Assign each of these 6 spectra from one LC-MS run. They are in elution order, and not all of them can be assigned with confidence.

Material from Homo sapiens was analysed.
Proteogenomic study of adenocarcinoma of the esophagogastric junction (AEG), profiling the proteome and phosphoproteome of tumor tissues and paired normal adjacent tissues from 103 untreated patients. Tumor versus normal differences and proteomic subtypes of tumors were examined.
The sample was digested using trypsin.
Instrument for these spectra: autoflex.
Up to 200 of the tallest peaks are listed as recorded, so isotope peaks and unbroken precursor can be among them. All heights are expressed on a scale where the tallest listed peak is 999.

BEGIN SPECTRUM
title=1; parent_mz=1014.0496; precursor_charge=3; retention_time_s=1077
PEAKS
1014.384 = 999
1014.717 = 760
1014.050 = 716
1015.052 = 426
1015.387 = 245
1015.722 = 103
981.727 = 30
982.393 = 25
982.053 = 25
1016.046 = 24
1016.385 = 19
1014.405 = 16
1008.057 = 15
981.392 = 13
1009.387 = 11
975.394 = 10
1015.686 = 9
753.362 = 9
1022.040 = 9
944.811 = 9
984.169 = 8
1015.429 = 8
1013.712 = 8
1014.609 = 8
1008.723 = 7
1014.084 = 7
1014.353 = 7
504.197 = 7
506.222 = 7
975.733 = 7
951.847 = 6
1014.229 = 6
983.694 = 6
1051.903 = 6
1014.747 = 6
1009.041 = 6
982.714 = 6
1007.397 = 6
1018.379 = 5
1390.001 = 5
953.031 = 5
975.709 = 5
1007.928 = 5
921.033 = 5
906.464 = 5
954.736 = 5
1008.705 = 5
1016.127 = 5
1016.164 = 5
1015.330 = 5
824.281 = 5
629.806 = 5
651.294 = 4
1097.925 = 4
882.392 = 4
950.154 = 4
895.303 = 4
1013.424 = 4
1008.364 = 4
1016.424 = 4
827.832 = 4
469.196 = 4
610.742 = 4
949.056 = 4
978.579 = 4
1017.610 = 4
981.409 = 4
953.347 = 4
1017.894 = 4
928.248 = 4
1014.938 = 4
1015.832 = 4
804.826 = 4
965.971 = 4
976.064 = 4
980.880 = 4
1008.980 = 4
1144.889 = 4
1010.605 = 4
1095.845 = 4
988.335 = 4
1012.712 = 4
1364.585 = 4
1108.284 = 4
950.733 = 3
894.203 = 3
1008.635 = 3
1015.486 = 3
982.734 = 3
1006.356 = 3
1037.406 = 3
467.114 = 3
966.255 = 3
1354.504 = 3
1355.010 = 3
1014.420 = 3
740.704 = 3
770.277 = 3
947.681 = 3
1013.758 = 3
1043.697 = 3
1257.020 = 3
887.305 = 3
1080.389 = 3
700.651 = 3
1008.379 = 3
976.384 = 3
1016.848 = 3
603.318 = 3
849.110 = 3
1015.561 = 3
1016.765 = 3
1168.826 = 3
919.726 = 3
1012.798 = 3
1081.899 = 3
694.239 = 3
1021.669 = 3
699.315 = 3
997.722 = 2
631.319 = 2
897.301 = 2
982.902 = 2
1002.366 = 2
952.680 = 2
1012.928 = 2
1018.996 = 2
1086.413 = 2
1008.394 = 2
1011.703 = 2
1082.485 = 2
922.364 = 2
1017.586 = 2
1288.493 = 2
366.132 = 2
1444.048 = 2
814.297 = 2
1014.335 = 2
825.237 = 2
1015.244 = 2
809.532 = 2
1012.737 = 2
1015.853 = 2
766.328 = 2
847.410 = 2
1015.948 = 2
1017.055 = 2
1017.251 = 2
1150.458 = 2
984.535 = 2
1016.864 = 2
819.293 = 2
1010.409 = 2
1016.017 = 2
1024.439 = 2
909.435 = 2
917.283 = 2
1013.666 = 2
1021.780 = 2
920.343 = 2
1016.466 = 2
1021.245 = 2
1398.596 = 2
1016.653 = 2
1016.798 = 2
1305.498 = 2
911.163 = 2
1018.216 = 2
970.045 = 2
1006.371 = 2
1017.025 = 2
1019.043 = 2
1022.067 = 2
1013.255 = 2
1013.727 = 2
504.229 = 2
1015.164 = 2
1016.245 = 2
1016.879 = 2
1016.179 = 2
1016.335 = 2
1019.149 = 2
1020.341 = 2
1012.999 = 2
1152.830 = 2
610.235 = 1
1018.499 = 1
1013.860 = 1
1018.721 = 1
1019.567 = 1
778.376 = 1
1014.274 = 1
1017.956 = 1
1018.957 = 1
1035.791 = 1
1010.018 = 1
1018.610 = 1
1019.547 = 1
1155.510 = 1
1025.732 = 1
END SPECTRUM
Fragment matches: [(1007.40, "y9"), (504.20, "y9++"), (610.24, "y11++"), (887.31, "y15++"), (753.36, "b7"), (882.39, "b8"), (506.22, "b9++"), (1082.49, "b10"), (827.83, "b16++"), (1354.50, "b25++"), (1390.00, "b26++"), (909.44, "y9-H3PO4"), (1024.44, "y10-H3PO4"), (1288.49, "y12-H3PO4"), (1006.36, "y19-H2O++"), (1051.90, "b20-H2O++"), (1305.50, "b25-H3PO4++"), (981.39, "prec-H3PO4+++"), (1008.06, "prec-H2O+++"), (1008.38, "prec-NH3+++"), (1014.05, "prec+++"), (467.11, "S[Phospho]PDS internal"), (981.73, "prec-H3PO4+++ isotope"), (982.05, "prec-H3PO4+++ 2nd isotope"), (982.39, "prec-H3PO4+++ 3rd isotope"), (1008.39, "prec-H2O+++ isotope"), (1008.71, "prec-NH3+++ isotope"), (1008.72, "prec-H2O+++ 2nd isotope"), (1009.04, "prec-NH3+++ 2nd isotope"), (1355.01, "b25++ isotope")]
Sequence: SPEGPREEEAAGGEEES[Phospho]PDSS[Phospho]PHGEASR [70%] or SPEGPREEEAAGGEEES[Phospho]PDS[Phospho]SPHGEASR [15%] or anything else [15%]
Protein's organism: Homo sapiens

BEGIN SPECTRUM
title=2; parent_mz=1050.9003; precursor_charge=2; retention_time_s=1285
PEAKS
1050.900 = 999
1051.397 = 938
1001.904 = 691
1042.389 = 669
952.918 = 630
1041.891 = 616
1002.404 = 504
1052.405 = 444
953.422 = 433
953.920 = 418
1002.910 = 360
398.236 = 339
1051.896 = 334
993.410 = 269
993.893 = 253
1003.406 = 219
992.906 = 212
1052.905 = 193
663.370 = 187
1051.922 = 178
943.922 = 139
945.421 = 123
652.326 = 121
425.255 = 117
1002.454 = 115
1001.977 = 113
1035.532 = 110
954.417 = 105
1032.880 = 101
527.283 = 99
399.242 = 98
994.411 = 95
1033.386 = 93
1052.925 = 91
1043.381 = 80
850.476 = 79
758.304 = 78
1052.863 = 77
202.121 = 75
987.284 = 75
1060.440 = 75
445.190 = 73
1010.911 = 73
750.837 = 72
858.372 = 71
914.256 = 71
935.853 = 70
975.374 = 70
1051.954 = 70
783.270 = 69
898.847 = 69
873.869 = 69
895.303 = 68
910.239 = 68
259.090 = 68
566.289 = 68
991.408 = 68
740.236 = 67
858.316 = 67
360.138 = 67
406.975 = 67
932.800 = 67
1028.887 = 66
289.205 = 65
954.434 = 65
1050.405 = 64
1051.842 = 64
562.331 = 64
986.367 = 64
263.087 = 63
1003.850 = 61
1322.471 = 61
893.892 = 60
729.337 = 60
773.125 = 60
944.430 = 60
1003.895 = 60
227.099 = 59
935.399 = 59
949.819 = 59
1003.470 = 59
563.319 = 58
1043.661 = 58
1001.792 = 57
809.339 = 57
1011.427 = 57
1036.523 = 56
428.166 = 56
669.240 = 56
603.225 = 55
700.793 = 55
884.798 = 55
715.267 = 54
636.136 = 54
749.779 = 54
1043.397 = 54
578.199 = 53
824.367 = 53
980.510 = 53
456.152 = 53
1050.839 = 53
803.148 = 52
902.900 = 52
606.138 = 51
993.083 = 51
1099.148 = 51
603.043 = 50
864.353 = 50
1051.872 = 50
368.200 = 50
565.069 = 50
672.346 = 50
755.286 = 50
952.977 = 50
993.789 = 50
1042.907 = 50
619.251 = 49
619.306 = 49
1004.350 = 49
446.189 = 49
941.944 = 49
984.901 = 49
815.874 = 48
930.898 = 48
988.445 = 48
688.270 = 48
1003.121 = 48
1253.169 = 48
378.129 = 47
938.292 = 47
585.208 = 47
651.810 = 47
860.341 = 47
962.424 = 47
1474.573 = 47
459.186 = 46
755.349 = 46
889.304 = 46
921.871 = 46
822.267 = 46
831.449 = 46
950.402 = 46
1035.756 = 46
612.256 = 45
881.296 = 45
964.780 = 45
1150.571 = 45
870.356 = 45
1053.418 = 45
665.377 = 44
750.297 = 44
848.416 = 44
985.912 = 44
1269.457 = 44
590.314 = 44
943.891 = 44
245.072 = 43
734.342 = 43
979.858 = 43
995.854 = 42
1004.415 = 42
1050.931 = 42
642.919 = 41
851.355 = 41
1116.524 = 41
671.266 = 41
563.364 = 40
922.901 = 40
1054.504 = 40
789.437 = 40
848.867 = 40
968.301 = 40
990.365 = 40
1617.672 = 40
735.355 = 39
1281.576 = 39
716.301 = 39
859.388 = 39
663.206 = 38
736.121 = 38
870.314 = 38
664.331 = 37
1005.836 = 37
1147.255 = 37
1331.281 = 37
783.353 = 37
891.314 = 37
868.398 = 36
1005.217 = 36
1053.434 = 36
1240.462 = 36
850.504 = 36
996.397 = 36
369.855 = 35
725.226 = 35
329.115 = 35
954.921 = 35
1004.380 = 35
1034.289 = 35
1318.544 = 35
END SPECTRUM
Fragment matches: [(425.26, "y3"), (562.33, "y4"), (663.37, "y5"), (1035.53, "y9"), (1150.57, "y10"), (749.78, "y12++"), (986.37, "y16++"), (259.09, "b2"), (603.23, "b5"), (831.45, "y7-H2O"), (700.79, "y12-H3PO4++"), (758.30, "y13-H3PO4++"), (585.21, "b5-H2O"), (968.30, "b8-H3PO4"), (858.32, "b15-H3PO4++"), (1001.90, "prec-H3PO4++"), (1041.89, "prec-H2O++"), (1050.90, "prec++"), (1002.40, "prec-H3PO4++ isotope"), (1002.91, "prec-H3PO4++ 2nd isotope"), (1003.41, "prec-H3PO4++ 3rd isotope"), (1042.39, "prec-H2O++ isotope"), (1051.40, "prec++ isotope"), (1051.90, "prec++ 2nd isotope"), (1052.41, "prec++ 3rd isotope")]
Sequence: EEQTDT[Phospho]S[Phospho]DGESVTHHIR [95%]
Bonds covered: 8 of 16
Protein's organism: Homo sapiens

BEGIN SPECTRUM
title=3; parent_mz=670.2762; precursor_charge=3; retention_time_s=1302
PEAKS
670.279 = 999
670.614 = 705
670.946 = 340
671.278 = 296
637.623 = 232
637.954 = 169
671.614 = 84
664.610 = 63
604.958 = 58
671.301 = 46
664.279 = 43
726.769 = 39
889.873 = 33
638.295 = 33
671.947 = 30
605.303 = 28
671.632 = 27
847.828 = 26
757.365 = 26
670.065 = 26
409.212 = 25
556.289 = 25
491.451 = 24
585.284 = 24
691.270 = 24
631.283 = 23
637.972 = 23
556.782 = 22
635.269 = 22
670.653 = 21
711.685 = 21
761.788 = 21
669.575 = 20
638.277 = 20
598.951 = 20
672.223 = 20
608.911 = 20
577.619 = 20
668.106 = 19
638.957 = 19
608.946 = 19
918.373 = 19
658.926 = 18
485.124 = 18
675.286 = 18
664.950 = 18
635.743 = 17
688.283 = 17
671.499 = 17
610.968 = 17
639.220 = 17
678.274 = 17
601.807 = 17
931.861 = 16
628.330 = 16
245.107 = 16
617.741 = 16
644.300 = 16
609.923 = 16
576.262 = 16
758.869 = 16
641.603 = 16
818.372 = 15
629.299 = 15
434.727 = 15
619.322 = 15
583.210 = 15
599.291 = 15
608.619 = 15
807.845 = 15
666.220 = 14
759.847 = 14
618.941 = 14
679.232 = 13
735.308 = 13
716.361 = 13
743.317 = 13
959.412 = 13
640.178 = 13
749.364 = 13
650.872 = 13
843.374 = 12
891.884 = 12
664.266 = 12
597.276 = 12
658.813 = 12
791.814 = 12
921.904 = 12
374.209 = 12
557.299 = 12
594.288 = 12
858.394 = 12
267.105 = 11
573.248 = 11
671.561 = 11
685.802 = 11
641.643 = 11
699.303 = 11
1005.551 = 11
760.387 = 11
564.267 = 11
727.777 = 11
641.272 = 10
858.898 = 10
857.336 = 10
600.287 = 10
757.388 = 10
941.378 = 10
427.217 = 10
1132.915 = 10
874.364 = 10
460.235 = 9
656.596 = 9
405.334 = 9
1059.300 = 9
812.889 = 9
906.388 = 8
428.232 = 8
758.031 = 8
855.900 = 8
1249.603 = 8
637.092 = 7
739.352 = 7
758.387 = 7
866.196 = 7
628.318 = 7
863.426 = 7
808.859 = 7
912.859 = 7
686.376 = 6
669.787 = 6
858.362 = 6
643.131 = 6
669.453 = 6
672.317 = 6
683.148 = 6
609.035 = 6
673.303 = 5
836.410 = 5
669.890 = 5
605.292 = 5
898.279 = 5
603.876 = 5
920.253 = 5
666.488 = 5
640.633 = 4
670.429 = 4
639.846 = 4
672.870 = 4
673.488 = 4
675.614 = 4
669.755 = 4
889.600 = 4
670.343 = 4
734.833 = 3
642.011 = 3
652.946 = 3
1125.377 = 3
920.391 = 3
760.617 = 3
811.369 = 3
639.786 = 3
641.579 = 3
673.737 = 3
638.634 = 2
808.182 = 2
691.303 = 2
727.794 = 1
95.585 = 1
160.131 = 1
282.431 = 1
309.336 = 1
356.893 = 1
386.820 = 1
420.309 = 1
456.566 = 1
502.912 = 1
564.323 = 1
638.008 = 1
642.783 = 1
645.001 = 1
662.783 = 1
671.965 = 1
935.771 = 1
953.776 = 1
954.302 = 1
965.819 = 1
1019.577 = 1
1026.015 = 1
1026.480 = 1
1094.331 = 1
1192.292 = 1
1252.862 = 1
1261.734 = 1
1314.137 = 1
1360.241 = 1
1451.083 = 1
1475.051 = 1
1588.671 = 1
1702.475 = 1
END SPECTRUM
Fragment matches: [(460.24, "y4"), (557.30, "y5"), (628.33, "y6"), (757.37, "y7"), (556.29, "y10++"), (639.79, "y11++"), (791.81, "y13++"), (912.86, "y15++"), (641.27, "y16+++"), (427.22, "b4"), (564.27, "b5"), (898.28, "b7"), (691.27, "b11++"), (726.77, "b12++"), (931.86, "b16++"), (739.35, "y7-H2O"), (434.73, "y8-NH3++"), (631.28, "y11-NH3++"), (847.83, "y14-NH3++"), (409.21, "b4-H2O"), (617.74, "b10-H2O++"), (818.37, "b15-H3PO4++"), (637.62, "prec-H3PO4+++"), (664.28, "prec-H2O+++"), (664.61, "prec-NH3+++"), (670.28, "prec+++"), (637.95, "prec-H3PO4+++ isotope"), (641.60, "y16+++ isotope"), (664.95, "prec-NH3+++ isotope"), (670.61, "prec+++ isotope"), (670.95, "prec+++ 2nd isotope"), (671.28, "prec+++ 3rd isotope")]
Sequence: SPLEHS[Phospho]S[Phospho]PEKEAPSPEK [90%] or S[Phospho]PLEHSS[Phospho]PEKEAPSPEK [5%]
Bonds covered: 11 of 16
Protein's organism: Homo sapiens

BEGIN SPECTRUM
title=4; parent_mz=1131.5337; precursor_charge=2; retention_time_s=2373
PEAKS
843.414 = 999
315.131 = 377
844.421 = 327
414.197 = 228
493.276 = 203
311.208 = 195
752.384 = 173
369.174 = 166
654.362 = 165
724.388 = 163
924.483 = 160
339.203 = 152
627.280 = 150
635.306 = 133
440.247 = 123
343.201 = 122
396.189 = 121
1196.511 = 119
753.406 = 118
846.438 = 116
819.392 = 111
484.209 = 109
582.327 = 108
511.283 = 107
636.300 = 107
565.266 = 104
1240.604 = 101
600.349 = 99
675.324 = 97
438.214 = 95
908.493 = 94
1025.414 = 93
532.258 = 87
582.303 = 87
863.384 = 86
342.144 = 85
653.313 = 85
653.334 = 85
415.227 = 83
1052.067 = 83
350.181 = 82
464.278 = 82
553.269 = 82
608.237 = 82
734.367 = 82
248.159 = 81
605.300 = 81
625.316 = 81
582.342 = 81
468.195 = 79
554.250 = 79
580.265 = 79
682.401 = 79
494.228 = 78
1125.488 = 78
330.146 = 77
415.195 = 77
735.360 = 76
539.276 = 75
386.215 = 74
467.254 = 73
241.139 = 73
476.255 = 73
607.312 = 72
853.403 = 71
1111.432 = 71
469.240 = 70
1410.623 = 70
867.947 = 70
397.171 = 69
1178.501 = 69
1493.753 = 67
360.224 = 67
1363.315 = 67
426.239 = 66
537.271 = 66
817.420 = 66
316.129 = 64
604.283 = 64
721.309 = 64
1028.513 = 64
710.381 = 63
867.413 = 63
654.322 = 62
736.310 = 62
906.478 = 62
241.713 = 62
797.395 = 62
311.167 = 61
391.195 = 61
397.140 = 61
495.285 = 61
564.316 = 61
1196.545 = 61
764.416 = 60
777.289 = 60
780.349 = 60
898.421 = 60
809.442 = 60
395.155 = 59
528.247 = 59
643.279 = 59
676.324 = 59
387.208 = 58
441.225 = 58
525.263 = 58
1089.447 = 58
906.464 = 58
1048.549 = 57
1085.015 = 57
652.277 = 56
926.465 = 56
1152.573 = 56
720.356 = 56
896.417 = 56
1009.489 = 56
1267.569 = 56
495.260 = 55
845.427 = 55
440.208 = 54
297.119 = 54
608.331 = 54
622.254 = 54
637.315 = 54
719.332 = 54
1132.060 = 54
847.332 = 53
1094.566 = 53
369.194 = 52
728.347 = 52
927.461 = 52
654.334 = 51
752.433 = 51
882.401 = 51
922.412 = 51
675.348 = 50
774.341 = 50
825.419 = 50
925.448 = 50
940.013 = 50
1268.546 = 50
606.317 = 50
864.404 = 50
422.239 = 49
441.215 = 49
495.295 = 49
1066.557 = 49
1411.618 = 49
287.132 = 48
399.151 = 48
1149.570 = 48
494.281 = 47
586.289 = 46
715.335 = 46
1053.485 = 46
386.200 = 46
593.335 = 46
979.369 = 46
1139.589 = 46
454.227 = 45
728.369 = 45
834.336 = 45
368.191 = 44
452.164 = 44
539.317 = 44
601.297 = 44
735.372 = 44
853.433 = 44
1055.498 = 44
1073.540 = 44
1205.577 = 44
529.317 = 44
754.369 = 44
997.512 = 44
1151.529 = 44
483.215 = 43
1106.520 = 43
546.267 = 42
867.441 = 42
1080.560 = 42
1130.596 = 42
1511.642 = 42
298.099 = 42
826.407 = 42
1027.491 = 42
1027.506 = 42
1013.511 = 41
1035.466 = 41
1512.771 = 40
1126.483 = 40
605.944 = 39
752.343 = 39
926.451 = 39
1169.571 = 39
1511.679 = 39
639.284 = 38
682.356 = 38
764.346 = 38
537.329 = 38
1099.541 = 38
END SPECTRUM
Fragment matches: [(360.22, "y4"), (604.28, "y6"), (675.32, "y7"), (843.41, "y9"), (1125.49, "y11"), (1196.51, "y12"), (1267.57, "y13"), (315.13, "b3"), (414.20, "b4"), (653.33, "b7"), (752.38, "b8"), (853.43, "b9"), (924.48, "b10"), (1066.56, "b12"), (343.20, "y4-NH3"), (586.29, "y6-H2O"), (728.35, "y8-H2O"), (825.42, "y9-H2O"), (826.41, "y9-NH3"), (926.47, "y10-H3PO4"), (1027.51, "y11-H3PO4"), (1178.50, "y12-H2O"), (1169.57, "y13-H3PO4"), (1240.60, "y14-H3PO4"), (867.41, "y19-H2O++"), (297.12, "b3-H2O"), (298.10, "b3-NH3"), (396.19, "b4-H2O"), (397.17, "b4-NH3"), (494.23, "b5-NH3"), (565.27, "b6-NH3"), (635.31, "b7-H2O"), (636.30, "b7-NH3"), (734.37, "b8-H2O"), (735.36, "b8-NH3"), (906.48, "b10-H2O"), (1048.55, "b12-H2O"), (287.13, "a3"), (386.20, "a4"), (339.20, "VPAA internal"), (369.17, "PAAE internal"), (440.25, "PAAVT internal"), (511.28, "PAAVTA internal"), (654.33, "b7 isotope"), (676.32, "y7 isotope"), (735.37, "b8-H2O isotope"), (844.42, "y9 isotope"), (845.43, "y9 2nd isotope"), (927.46, "y10-H3PO4 isotope"), (1126.48, "y11 isotope")]
Sequence: QADVPAAVTAAAATT[Phospho]PAAEDAAAK [70%] or QADVPAAVTAAAAT[Phospho]TPAAEDAAAK [15%]
Protein's organism: Homo sapiens

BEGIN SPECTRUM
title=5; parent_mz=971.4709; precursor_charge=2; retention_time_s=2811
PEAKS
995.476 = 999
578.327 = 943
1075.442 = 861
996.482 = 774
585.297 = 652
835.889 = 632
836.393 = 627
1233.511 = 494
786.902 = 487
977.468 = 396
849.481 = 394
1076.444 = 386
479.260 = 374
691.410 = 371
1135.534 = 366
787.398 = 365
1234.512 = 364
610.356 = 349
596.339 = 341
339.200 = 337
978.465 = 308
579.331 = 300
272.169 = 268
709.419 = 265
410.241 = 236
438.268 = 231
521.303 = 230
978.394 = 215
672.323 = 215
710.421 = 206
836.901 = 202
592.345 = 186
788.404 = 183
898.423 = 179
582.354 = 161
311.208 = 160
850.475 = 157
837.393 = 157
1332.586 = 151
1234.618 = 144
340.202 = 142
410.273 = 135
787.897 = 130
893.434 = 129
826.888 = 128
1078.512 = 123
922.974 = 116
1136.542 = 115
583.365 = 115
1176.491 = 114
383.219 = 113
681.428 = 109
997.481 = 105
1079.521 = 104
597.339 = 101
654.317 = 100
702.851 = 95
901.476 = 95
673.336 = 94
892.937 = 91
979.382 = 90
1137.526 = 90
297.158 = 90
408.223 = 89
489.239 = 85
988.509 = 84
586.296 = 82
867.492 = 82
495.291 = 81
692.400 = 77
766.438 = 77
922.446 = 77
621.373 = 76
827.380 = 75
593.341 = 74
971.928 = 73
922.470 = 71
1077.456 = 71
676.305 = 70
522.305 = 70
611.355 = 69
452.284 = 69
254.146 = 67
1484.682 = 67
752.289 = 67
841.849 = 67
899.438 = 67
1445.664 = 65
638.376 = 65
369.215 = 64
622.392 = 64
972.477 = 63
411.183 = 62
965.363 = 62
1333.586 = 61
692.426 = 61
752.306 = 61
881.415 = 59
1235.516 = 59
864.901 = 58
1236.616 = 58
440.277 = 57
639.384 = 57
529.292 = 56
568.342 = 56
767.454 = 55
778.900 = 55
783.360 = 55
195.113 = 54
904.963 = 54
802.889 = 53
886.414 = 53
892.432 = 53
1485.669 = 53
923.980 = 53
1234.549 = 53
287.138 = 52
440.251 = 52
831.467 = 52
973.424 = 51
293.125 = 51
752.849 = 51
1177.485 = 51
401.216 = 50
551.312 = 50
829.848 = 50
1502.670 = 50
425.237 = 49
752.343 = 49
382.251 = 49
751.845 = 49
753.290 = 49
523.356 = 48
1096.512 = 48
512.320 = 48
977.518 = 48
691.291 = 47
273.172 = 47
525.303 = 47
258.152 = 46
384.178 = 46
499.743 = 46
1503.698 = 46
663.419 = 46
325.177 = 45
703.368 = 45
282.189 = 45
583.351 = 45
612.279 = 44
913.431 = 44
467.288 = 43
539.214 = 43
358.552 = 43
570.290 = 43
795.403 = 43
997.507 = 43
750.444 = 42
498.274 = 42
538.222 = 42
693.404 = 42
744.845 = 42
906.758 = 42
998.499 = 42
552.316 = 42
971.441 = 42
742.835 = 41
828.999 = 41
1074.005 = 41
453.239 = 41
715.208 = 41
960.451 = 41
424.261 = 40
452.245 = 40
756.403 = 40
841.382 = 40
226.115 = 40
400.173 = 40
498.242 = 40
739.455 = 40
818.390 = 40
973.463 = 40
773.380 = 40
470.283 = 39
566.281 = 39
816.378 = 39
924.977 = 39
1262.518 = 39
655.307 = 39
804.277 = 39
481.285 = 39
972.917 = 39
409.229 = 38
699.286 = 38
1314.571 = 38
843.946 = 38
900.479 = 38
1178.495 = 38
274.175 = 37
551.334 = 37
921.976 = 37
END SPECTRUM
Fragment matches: [(272.17, "y2"), (401.22, "y3"), (585.30, "y5"), (752.31, "y6"), (978.39, "y8"), (1075.44, "y9"), (538.22, "y9++"), (1176.49, "y10"), (1233.51, "y11"), (1332.59, "y12"), (1445.66, "y13"), (1502.67, "y14"), (751.85, "y14++"), (835.89, "y16++"), (892.43, "y17++"), (369.22, "b4"), (440.25, "b5"), (610.36, "b7"), (709.42, "b8"), (766.44, "b9"), (867.49, "b10"), (654.32, "y6-H3PO4"), (783.36, "y7-H3PO4"), (977.47, "y9-H3PO4"), (489.24, "y9-H3PO4++"), (1078.51, "y10-H3PO4"), (1135.53, "y11-H3PO4"), (1234.62, "y12-H3PO4"), (1314.57, "y12-H2O"), (1484.68, "y14-H2O"), (702.85, "y14-H3PO4++"), (742.84, "y14-H2O++"), (786.90, "y16-H3PO4++"), (826.89, "y16-H2O++"), (254.15, "b3-H2O"), (479.26, "b6-H2O"), (592.35, "b7-H2O"), (691.41, "b8-H2O"), (849.48, "b10-H2O"), (681.43, "a8"), (922.47, "prec-H3PO4++"), (195.11, "PP internal"), (339.20, "LPAG internal"), (411.18, "PSEP internal"), (438.27, "PAGLV internal"), (495.29, "PAGLVG internal"), (273.17, "y2 isotope"), (340.20, "LPAG internal isotope"), (586.30, "y5 isotope"), (611.36, "b7 isotope"), (710.42, "b8 isotope"), (752.34, "y14++ isotope"), (752.85, "y14++ 2nd isotope"), (787.40, "y16-H3PO4++ isotope"), (787.90, "y16-H3PO4++ 2nd isotope"), (788.40, "y16-H3PO4++ 3rd isotope"), (836.39, "y16++ isotope"), (836.90, "y16++ 2nd isotope"), (892.94, "y17++ isotope"), (893.43, "y17++ 2nd isotope"), (922.97, "prec-H3PO4++ isotope"), (978.47, "y9-H3PO4 isotope"), (1076.44, "y9 isotope"), (1077.46, "y9 2nd isotope"), (1079.52, "y10-H3PO4 isotope"), (1136.54, "y11-H3PO4 isotope"), (1177.49, "y10 isotope"), (1178.50, "y10 2nd isotope"), (1234.51, "y11 isotope"), (1235.52, "y11 2nd isotope"), (1333.59, "y12 isotope")]
Sequence: ASLPAGLVGTPPES[Phospho]PSEPR [98%]
Bonds covered: 14 of 18
Protein's organism: Homo sapiens

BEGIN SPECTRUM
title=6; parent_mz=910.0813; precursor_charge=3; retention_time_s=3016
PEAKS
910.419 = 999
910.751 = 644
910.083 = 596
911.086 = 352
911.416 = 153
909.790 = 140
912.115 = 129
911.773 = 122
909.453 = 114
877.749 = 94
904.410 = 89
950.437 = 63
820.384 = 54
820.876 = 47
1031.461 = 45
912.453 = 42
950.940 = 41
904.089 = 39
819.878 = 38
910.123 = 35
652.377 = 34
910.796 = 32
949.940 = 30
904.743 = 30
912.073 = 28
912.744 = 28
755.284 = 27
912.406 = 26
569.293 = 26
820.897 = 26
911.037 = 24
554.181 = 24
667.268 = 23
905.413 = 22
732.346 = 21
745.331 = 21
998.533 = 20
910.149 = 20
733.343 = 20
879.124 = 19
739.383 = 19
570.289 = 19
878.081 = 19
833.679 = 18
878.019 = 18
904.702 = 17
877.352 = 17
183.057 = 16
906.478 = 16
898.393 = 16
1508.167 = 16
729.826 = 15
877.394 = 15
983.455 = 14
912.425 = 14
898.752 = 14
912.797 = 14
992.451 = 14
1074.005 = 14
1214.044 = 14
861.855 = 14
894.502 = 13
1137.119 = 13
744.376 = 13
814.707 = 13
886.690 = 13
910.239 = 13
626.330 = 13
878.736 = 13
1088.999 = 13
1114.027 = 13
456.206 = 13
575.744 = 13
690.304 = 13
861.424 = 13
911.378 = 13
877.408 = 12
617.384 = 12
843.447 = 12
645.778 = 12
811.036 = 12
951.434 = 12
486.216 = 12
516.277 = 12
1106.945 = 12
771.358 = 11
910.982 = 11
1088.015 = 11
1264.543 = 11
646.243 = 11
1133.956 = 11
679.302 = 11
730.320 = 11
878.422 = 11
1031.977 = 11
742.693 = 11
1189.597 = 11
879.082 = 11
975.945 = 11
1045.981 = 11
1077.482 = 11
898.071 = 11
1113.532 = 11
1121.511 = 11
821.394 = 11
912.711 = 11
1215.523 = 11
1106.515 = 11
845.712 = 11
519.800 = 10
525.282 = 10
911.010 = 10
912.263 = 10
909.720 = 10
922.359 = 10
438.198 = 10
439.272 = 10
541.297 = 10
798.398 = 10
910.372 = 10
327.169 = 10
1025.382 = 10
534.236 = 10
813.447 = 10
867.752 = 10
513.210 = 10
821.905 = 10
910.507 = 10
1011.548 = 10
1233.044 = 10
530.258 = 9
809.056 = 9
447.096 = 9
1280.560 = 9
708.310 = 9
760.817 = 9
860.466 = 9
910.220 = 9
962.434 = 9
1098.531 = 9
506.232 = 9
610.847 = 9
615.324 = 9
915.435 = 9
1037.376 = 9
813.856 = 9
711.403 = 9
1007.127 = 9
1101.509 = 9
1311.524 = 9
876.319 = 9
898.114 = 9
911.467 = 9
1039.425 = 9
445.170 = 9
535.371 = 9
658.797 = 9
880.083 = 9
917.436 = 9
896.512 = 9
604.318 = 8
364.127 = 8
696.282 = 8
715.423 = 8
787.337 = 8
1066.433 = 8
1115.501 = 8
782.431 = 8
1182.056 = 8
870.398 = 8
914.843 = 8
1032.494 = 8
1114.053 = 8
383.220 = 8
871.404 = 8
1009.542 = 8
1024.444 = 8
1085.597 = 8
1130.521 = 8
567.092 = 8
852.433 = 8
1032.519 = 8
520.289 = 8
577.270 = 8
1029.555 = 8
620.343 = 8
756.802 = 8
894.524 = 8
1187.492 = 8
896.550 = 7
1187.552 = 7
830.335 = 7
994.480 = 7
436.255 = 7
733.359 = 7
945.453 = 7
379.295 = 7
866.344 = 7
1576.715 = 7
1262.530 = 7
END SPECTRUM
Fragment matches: [(983.46, "y9"), (771.36, "y14++"), (819.88, "y15++"), (949.94, "y17++"), (1031.46, "y18++"), (1088.02, "y19++"), (554.18, "b5"), (667.27, "b6"), (830.34, "b7"), (1187.49, "b10"), (456.21, "b5-H3PO4"), (569.29, "b6-H3PO4"), (732.35, "b7-H3PO4"), (992.45, "b9-H3PO4"), (877.41, "prec-H3PO4+++"), (904.41, "prec-NH3+++"), (733.34, "b7-H3PO4 isotope"), (820.38, "y15++ isotope"), (904.74, "prec-NH3+++ isotope"), (950.44, "y17++ isotope"), (950.94, "y17++ 2nd isotope"), (951.43, "y17++ 3rd isotope")]
Sequence: S[Phospho]LSEGLYPYPPEM[Oxidation]GKPATGDFGYR [60%] or SLS[Phospho]EGLYPYPPEM[Oxidation]GKPATGDFGYR [30%]
Protein's organism: Homo sapiens